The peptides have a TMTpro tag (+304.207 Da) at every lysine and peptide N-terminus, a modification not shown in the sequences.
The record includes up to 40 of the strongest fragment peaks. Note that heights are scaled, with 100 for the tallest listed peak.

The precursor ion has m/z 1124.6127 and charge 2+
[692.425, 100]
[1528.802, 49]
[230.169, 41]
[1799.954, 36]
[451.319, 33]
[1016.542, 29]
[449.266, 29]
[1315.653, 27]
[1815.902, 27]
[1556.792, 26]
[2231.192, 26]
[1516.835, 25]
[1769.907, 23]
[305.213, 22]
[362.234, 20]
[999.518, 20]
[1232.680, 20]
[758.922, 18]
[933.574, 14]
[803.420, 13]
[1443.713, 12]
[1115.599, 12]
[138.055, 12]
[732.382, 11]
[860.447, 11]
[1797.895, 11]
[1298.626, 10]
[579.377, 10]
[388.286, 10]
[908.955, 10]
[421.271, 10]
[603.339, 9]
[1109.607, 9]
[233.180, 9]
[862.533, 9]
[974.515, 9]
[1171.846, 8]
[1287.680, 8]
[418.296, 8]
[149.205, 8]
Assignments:
mz,ion
451.319,y1
579.377,y3
692.425,y4
862.533,y6
933.574,y7
1232.680,y10
1516.835,y13
758.922,y13++
1799.954,y16
362.234,b1
449.266,b2
603.339,b4
732.382,b5
803.420,b6
860.447,b7
1016.542,b8
1315.653,b11
1443.713,b13
1556.792,b14
1797.895,b17
999.518,b8-NH3
1298.626,b11-NH3
421.271,a2
1528.802,a14
1769.907,a17
1115.599,prec-H2O++
305.213,tag ion
Possible identities:
1) GSPGEAGRP[Oxidation]GEAGLP[Oxidation]GAK (prob. 0.70)
Neutral mass: 2247.211 Da

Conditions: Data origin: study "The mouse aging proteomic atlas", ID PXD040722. Species sampled: Mus musculus. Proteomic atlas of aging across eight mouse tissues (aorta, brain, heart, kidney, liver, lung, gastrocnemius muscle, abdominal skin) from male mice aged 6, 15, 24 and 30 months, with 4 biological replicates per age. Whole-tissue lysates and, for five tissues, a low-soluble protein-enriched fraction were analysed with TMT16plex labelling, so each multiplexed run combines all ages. Sample conditions: strain: C57BL/6J; genotype: wild type; mixed in run: ages 6, 15, 24 and 30 months. The enzyme used for digestion was trypsin. The instrument in this experiment was Orbitrap Fusion Lumos.